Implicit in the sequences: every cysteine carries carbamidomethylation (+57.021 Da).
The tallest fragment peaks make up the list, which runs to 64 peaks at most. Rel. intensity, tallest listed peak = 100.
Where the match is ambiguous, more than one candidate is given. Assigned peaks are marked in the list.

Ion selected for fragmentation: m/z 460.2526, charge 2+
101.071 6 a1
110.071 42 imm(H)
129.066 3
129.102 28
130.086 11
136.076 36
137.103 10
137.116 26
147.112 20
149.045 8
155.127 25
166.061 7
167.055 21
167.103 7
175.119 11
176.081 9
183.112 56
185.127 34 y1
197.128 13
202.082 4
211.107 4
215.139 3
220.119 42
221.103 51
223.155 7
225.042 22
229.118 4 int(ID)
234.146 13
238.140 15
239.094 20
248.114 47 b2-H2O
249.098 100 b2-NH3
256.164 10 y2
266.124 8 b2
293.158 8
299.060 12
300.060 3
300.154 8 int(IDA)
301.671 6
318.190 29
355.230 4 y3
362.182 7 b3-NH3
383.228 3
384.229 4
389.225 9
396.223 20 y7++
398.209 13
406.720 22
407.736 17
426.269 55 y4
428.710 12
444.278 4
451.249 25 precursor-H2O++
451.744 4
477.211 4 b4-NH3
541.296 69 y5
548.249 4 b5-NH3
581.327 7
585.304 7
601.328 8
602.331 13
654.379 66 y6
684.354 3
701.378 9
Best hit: QHIDAVAR(+10)
Reliability: very strong
Close rivals: none found
Modified residues: a heavy SILAC label on R8
Chemical formula: C32[13C]6H64N10[15N]4O12
Calculated mass: 918.4911 Da
Share of listed intensity explained: 43%
Bond coverage: 7 of 7
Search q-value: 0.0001
Organism: Homo sapiens
Neutral mass: 918.491 Da

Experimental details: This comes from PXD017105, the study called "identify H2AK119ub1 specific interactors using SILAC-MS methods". Origin (species): Homo sapiens. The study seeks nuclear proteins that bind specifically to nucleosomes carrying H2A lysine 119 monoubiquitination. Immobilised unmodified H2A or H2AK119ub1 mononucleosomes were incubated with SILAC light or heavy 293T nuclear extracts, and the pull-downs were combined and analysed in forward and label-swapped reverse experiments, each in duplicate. Experimental condition: strain: HEK293T; material: nuclear extract pull-down; extract: mononucleosome pull-down, in-gel digest; bait: H2AK119ub1 mononucleosome and unmodified H2A mononucleosome mixed. The proteins had been digested by trypsin. Instrument used: Q Exactive. Fragmentation used: HCD.